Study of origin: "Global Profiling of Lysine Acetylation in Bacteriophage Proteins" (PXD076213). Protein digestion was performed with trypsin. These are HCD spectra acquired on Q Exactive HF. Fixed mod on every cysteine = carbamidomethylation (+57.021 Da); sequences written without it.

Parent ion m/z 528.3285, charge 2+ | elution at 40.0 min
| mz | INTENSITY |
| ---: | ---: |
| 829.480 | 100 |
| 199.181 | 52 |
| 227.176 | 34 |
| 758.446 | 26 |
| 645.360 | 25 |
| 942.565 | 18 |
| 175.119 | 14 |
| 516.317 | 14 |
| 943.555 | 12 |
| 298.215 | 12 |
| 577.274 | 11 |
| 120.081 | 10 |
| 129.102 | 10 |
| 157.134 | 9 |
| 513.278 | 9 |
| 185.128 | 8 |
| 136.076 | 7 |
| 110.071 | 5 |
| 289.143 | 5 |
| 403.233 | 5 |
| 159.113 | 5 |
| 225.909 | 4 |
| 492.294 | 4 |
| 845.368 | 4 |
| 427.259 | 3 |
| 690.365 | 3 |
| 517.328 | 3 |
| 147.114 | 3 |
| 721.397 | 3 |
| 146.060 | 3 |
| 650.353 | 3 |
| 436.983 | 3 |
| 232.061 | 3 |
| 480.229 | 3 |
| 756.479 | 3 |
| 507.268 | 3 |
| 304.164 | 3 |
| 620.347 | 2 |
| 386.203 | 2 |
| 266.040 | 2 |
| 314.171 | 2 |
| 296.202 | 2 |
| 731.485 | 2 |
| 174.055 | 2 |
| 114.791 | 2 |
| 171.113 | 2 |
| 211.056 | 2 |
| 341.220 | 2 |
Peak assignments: y1 +R (175.119), y2 +E (304.164), y3 +V (403.233), y4 +L (516.317), y5 +E (645.360), y6 +L (758.446), y7 +A (829.480), y8 +L (942.565), b2 +IL (227.176), b3 +A (298.215), y3-NH3 (386.203), a2 (199.181), int LA-CO (157.134), int LA (185.128), int ALE (314.171), int LALE (427.259)
First choice: ILALELVER (99%)
Calculated mass: 1054.6386 Da
Precursor error: +3.6 ppm
Cleavages seen: 8 of 8
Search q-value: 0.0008
Stretches of unproven order: none